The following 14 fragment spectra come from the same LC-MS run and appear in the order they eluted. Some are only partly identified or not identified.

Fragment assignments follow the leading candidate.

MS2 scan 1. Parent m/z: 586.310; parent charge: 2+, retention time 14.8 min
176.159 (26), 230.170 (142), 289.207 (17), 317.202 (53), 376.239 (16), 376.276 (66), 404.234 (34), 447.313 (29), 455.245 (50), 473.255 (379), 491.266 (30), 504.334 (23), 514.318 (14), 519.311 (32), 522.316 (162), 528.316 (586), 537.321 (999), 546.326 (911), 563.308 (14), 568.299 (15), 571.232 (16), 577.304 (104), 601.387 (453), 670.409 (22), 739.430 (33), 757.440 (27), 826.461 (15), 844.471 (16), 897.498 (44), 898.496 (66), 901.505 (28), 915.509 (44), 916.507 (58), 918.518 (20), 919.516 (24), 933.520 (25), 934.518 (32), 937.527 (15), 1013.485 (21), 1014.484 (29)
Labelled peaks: y1 = 376.276; y2 = 447.313; y3 = 504.334; y4 = 601.387; b1 = 317.202; b2 = 404.234; b3 = 571.232; y5-H3PO4 = 670.409; y6-H3PO4 = 757.440; b3-H3PO4 = 473.255; a1 = 289.207; a2 = 376.239; prec-H3PO4++ = 537.321; prec-H2O++ = 577.304; intact tag = 230.170
Best hit: [TMT6plex]-SSS[Phospho]PGAK[TMT6plex] (confident, 99%)
Modifications: a TMT 6/10/11-plex tag on the N-terminus, phosphorylation on S3 and a TMT 6/10/11-plex tag on K7

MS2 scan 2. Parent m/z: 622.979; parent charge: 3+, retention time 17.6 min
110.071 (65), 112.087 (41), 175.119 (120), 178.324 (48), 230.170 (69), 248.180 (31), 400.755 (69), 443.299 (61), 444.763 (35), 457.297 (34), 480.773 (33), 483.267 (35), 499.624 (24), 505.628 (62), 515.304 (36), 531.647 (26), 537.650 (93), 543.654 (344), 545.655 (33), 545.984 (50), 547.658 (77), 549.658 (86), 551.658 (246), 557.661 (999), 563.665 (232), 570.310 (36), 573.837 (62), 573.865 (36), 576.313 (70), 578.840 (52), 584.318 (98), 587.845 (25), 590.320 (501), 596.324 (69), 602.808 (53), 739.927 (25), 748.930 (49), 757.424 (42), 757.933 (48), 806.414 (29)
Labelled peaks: y1 = 175.119; y4 = 515.304; y5-H3PO4 = 584.318; b4-H3PO4++ = 400.755; b5-H3PO4++ = 457.297; prec-H3PO4+++ = 590.320; imm(R-NH3) = 112.087; intact tag = 230.170
Best hit: [TMT6plex]-K[TMT6plex]S[Phospho]GSISSS[Phospho]PSRR (unlikely, 30%); or [TMT6plex]-K[TMT6plex]SGS[Phospho]ISSS[Phospho]PSRR (unlikely, 25%); or [TMT6plex]-K[TMT6plex]S[Phospho]GSISS[Phospho]SPSRR (unlikely, 10%); or [TMT6plex]-K[TMT6plex]SGS[Phospho]ISS[Phospho]SPSRR (unlikely, 5%)
These differ only in where the modification sits.

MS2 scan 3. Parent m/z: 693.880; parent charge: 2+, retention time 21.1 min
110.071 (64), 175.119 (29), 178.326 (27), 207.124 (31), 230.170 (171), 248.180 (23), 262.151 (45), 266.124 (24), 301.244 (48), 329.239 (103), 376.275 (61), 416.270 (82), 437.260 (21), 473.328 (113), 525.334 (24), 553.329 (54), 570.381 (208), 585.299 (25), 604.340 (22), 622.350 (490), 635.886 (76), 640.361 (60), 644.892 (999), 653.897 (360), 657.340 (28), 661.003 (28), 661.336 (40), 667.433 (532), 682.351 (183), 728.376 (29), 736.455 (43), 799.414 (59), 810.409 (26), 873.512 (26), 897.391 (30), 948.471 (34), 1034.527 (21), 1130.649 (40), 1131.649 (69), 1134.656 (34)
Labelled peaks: y1 = 376.275; y2 = 473.328; y3 = 570.381; y4 = 667.433; b1 = 329.239; b2 = 416.270; b3 = 553.329; y5-H3PO4 = 736.455; y6-H3PO4 = 873.512; y6-H3PO4++ = 437.260; b4-H3PO4 = 622.350; a1 = 301.244; a3 = 525.334; prec-H3PO4++ = 644.892; imm(H) = 110.071; intact tag = 230.170
Best hit: [TMT6plex]-VSHS[Phospho]PPPK[TMT6plex] (confident, 99%)
Modifications: a TMT 6/10/11-plex tag on the N-terminus, phosphorylation on S4 and a TMT 6/10/11-plex tag on K8

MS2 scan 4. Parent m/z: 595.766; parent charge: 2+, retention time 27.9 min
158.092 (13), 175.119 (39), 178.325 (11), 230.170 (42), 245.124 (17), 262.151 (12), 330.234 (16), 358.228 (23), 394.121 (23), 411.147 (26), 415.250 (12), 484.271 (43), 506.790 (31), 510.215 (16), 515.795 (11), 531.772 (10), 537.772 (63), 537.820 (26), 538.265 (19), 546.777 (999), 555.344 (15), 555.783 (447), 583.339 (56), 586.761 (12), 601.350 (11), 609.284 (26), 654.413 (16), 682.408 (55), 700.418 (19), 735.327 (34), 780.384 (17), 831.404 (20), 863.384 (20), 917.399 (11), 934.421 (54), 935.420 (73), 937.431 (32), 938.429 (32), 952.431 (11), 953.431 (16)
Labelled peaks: y1 = 175.119; y2 = 262.151; y3 = 411.147; y4 = 510.215; y5 = 609.284; b1 = 358.228; b2 = 415.250; b5 = 780.384; y1-NH3 = 158.092; y2-NH3 = 245.124; y3-NH3 = 394.121; y7-H3PO4 = 735.327; b3-H3PO4 = 484.271; b4-H3PO4 = 583.339; b5-H3PO4 = 682.408; b6-H3PO4 = 831.404; a1 = 330.234; prec-H3PO4++ = 546.777; prec-H2O++ = 586.761; intact tag = 230.170
Best hit: [TMT6plex]-QGS[Phospho]VVC[Methylthio]SR (confident, 99%)
Modifications: a TMT 6/10/11-plex tag on the N-terminus, phosphorylation on S3 and methylthio (MMTS) blocking on C6

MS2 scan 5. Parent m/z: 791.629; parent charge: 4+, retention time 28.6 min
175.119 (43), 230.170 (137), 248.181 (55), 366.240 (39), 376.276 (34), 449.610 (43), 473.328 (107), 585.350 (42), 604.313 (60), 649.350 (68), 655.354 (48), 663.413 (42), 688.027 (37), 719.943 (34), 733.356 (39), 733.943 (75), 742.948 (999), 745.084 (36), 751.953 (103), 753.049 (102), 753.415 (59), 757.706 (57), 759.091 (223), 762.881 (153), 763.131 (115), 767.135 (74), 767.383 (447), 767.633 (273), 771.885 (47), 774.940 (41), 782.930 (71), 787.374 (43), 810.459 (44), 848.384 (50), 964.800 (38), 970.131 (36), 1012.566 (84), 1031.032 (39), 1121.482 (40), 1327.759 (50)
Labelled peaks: y1 = 175.119; y5++ = 366.240; y8+++ = 449.610; y10++ = 774.940; y11++ = 810.459; b4 = 604.313; b5 = 733.356; b6 = 848.384; prec-H3PO4++++ = 767.135; prec-NH3++++ = 787.374; intact tag = 230.170
Best hit: [TMT6plex]-ASSEEDGTNGAS[Phospho]EASDEK[TMT6plex]EAAGK[TMT6plex]R (possible, 50%); or [TMT6plex]-ASSEEDGT[Phospho]NGASEASDEK[TMT6plex]EAAGK[TMT6plex]R (unlikely, 35%)
These differ only in where the modification sits.

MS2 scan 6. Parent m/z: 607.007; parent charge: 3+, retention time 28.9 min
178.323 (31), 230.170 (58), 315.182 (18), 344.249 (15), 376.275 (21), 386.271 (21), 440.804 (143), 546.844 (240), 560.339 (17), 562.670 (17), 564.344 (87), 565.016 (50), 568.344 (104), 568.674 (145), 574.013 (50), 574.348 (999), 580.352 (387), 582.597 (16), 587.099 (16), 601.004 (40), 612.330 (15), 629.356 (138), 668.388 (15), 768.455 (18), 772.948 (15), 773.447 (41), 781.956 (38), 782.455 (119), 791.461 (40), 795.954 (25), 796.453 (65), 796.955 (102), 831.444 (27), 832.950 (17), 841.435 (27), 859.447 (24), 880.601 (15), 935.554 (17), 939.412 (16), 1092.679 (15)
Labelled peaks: y1 = 376.275; y3 = 880.601; y3++ = 440.804; y5 = 1092.679; y5++ = 546.844; b1 = 386.271; b3 = 560.339; b6 = 939.412; y8-H3PO4++ = 668.388; b4-H3PO4 = 629.356; b4-H3PO4++ = 315.182; b6-H3PO4 = 841.435; prec-H3PO4+++ = 574.348; prec-H2O+++ = 601.004; intact tag = 230.170
Best hit: [TMT6plex]-RSSS[Phospho]PDK[TMT6plex]FK[TMT6plex] (probable, 95%)
Modifications: a TMT 6/10/11-plex tag on the N-terminus, phosphorylation on S4, a TMT 6/10/11-plex tag on K7 and a TMT 6/10/11-plex tag on K9

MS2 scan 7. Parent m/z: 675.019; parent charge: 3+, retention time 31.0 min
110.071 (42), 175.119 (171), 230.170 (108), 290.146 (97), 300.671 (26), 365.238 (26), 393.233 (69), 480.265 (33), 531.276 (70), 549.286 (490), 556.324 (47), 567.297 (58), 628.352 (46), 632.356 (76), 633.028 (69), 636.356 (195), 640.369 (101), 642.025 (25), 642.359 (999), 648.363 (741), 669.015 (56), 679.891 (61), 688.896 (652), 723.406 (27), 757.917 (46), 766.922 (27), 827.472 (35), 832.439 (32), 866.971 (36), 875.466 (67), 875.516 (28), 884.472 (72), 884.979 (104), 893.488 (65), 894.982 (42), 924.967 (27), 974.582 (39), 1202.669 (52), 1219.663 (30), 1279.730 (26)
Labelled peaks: y1 = 175.119; y2 = 290.146; y5 = 875.516; y6 = 974.582; y7++ = 556.324; y9 = 1279.730; y9++ = 640.369; y10++ = 688.896; b1 = 393.233; b2 = 480.265; b12++ = 924.967; y10-H2O++ = 679.891; y11-H3PO4++ = 723.406; y12-H3PO4++ = 766.922; b3-H3PO4 = 549.286; a1 = 365.238; prec-H3PO4+++ = 642.359; prec-H2O+++ = 669.015; imm(H) = 110.071; intact tag = 230.170
Best hit: [TMT6plex]-YSS[Phospho]PPAHVK[TMT6plex]VEDR (confident, 99%)
Modifications: a TMT 6/10/11-plex tag on the N-terminus, phosphorylation on S3 and a TMT 6/10/11-plex tag on K9

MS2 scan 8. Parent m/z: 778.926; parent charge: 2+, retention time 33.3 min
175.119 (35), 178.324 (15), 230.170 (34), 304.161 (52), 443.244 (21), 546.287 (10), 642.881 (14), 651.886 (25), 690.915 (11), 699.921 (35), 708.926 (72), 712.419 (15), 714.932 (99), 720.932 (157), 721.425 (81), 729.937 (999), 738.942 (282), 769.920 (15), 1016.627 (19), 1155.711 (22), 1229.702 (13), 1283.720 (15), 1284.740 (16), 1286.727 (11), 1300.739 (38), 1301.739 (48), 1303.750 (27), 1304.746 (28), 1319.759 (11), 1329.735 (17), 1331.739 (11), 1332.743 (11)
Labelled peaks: y1 = 175.119; y2 = 304.161; y4 = 546.287; y6 = 1016.627; b3-H3PO4 = 443.244; b7-H3PO4 = 1155.711; b8-H3PO4 = 1284.740; b8-H3PO4++ = 642.881; prec-H3PO4++ = 729.937; prec-H2O++ = 769.920; intact tag = 230.170
Best hit: [TMT6plex]-GSS[Phospho]LK[TMT6plex]IEER (possible, 55%); or [TMT6plex]-GS[Phospho]SLK[TMT6plex]IEER (possible, 45%)
These differ only in where the modification sits.

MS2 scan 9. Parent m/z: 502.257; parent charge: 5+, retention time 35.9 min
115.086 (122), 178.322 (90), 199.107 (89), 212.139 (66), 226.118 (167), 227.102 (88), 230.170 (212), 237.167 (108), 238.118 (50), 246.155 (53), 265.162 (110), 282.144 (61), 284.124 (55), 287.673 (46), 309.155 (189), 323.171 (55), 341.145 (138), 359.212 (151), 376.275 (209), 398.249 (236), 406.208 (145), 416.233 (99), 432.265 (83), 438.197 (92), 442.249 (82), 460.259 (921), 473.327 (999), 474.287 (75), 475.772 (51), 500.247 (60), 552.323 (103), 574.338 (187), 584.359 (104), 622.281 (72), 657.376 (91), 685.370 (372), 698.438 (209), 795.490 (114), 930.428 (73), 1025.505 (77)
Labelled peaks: y1 = 376.275; y2 = 473.327; y2++ = 237.167; y4 = 698.438; y5 = 795.490; y5++ = 398.249; b1 = 359.212; b2 = 460.259; b4 = 685.370; b8 = 1025.505; y3-NH3 = 584.359; y9-H3PO4++ = 552.323; b2-H2O = 442.249; a2 = 432.265; a4 = 657.376; TP internal = 199.107; PQ internal = 226.118; PE internal = 227.102; PPS internal = 282.144; PEG internal = 284.124; GGPP internal = 309.155; PQP internal = 323.171; PEGG internal = 341.145; PEGGP internal = 438.197; intact tag = 230.170
Best hit: [TMT6plex]-ETPQPEGGPPSPAGT[Phospho]PPQPK[TMT6plex] (possible, 55%); or [TMT6plex]-ETPQPEGGPPS[Phospho]PAGTPPQPK[TMT6plex] (unlikely, 30%)
These differ only in where the modification sits.

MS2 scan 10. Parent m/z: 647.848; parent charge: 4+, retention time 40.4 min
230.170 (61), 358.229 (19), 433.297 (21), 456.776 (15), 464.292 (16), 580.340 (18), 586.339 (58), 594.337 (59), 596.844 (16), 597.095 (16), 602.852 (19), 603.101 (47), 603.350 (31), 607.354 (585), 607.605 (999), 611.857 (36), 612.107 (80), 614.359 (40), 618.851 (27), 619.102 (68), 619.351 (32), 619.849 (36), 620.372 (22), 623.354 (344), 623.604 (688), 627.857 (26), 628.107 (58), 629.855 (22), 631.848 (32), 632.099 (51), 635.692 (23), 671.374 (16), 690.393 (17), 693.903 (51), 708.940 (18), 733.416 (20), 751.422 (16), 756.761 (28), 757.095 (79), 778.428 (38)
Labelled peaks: y2 = 433.297; b1 = 358.229; b3 = 586.339; b6++ = 594.337; b7++ = 629.855; prec-H3PO4++++ = 623.354; prec-CH4SO++++ = 631.848; intact tag = 230.170; prec-H3PO4++++ isotope = 623.604; prec-CH4SO++++ isotope = 632.099
Best hit: [TMT6plex]-QLDEK[TMT6plex]DAM[Oxidation]VS[Phospho]QLSRGK[TMT6plex] (possible, 45%); or [TMT6plex]-QLDEK[TMT6plex]DAM[Oxidation]VSQLS[Phospho]RGK[TMT6plex] (possible, 45%)
These differ only in where the modification sits.

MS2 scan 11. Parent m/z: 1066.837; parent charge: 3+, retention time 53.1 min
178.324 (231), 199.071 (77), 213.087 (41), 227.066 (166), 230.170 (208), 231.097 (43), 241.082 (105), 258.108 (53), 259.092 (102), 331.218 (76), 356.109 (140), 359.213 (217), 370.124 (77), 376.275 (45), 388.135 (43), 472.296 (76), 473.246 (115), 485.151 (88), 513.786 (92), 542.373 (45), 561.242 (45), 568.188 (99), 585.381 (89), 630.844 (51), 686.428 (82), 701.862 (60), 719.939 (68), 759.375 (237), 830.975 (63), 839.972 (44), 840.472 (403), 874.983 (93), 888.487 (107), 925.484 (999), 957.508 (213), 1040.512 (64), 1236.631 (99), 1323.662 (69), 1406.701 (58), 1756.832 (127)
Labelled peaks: y4 = 473.246; y9 = 925.484; y10 = 1040.512; y12 = 1236.631; y13 = 1323.662; b1 = 359.213; b2 = 472.296; b3 = 585.381; b4 = 686.428; b6 = 888.487; y14-CH4SO = 1406.701; b7-H3PO4 = 957.508; b11-H3PO4++ = 701.862; b12-H3PO4++ = 759.375; a1 = 331.218; DP internal = 213.087; PPHND internal = 561.242; intact tag = 230.170
Best hit: [TMT6plex]-ELLTSDS[Phospho]PPHNDIM[Oxidation]SPVDPGVAQPNSR (confident, 98%)
Modifications: a TMT 6/10/11-plex tag on the N-terminus, phosphorylation on S7 and oxidation on M14

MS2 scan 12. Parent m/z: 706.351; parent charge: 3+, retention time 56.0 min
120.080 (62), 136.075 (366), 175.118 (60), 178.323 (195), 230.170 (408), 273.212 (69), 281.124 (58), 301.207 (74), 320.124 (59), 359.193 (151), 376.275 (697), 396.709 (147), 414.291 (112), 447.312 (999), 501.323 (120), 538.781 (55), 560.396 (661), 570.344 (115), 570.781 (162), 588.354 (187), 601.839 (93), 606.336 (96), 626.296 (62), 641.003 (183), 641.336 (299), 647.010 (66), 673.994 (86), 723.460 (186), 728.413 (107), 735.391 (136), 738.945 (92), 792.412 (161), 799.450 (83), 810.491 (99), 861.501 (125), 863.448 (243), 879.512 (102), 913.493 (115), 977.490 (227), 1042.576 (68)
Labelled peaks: y1 = 376.275; y2 = 447.312; y3 = 560.396; y4 = 723.460; y5 = 810.491; y7++ = 570.781; b1 = 301.207; b2 = 414.291; b3 = 501.323; b4 = 588.354; b5 = 735.391; b6 = 792.412; b7 = 863.448; b8 = 977.490; y6-H3PO4 = 879.512; y7-H3PO4 = 1042.576; b4-H2O = 570.344; b6-CH4SO = 728.413; b7-CH4SO = 799.450; b8-CH4SO = 913.493; a1 = 273.212; imm(Y) = 136.075; intact tag = 230.170
Best hit: [TMT6plex]-ALSSM[Oxidation]GANYS[Phospho]SYLAK[TMT6plex] (probable, 90%); or [TMT6plex]-ALSSM[Oxidation]GANY[Phospho]SSYLAK[TMT6plex] (unlikely, 5%)
These differ only in where the modification sits.
Modifications: a TMT 6/10/11-plex tag on the N-terminus, oxidation on M5, phosphorylation on S10 and a TMT 6/10/11-plex tag on K15

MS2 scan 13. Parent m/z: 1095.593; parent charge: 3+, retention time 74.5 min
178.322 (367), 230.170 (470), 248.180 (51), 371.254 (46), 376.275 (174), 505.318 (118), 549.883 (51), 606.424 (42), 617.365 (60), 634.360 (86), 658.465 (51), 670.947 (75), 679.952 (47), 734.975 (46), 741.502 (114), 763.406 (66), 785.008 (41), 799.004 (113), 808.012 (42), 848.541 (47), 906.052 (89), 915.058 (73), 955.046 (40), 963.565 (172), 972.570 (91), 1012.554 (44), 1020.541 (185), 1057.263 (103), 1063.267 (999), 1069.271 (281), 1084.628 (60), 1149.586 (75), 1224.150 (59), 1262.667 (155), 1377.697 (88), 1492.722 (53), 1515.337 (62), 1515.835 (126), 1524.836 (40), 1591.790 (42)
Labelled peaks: y1 = 376.275; y2 = 505.318; b2 = 658.465; b10++ = 955.046; b11++ = 1012.554; b3-H3PO4 = 741.502; b3-H3PO4++ = 371.254; b4-H3PO4++ = 549.883; b5-H3PO4++ = 606.424; b6-H3PO4++ = 670.947; b7-H3PO4++ = 734.975; b8-H3PO4++ = 799.004; b9-H3PO4++ = 848.541; b10-H3PO4++ = 906.052; b11-H3PO4++ = 963.565; b13-H3PO4++ = 1084.628; intact tag = 230.170
Best hit: [TMT6plex]-AK[TMT6plex]T[Phospho]K[TMT6plex]LEQQVDDLEGSLEQEK[TMT6plex] (confident, 99%)
Modifications: a TMT 6/10/11-plex tag on the N-terminus, a TMT 6/10/11-plex tag on K2, phosphorylation on T3, a TMT 6/10/11-plex tag on K4 and a TMT 6/10/11-plex tag on K20

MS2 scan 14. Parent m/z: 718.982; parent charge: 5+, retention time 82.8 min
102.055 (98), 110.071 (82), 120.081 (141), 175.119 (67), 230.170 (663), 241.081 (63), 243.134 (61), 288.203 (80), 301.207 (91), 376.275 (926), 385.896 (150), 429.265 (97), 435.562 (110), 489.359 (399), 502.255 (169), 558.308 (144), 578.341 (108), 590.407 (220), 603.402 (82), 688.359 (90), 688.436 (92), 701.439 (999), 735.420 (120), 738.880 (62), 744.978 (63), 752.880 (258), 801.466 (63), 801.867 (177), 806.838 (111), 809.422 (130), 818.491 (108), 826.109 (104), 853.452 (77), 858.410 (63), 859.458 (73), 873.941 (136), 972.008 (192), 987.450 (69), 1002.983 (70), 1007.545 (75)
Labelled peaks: y1 = 376.275; y2 = 489.359; y3 = 603.402; y5 = 818.491; y8++ = 688.436; y9++ = 744.978; b1 = 301.207; b10++ = 801.867; b11++ = 858.410; b13++ = 987.450; y5-NH3 = 801.466; b7-H3PO4++ = 578.341; b9-H3PO4++ = 688.359; b10-H3PO4++ = 752.880; b11-H3PO4++ = 809.422; b12-H3PO4++ = 873.941; b14-H3PO4++ = 1002.983; EL internal = 243.134; ELK[TMT6plex]T internal = 701.439; imm(E) = 102.055; intact tag = 230.170
Best hit: [TMT6plex]-AELS[Phospho]EGK[TMT6plex]C[Methylthio]AELEEELK[TMT6plex]TVTNNLK[TMT6plex] (confident, 99%)
Modifications: a TMT 6/10/11-plex tag on the N-terminus, phosphorylation on S4, a TMT 6/10/11-plex tag on K7, methylthio (MMTS) blocking on C8, a TMT 6/10/11-plex tag on K16 and a TMT 6/10/11-plex tag on K23

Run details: Derived from Mus musculus. Sample conditions: strain: C57BL/6J; material: quadriceps muscle; extract: TiO2 phosphopeptide enrichment (acetyl-lysine flow-through); sex: female; mixed groups: young, aged, aged + Corylin, pooled reference. Protein digestion was performed with trypsin. Acquired on Orbitrap Fusion Lumos.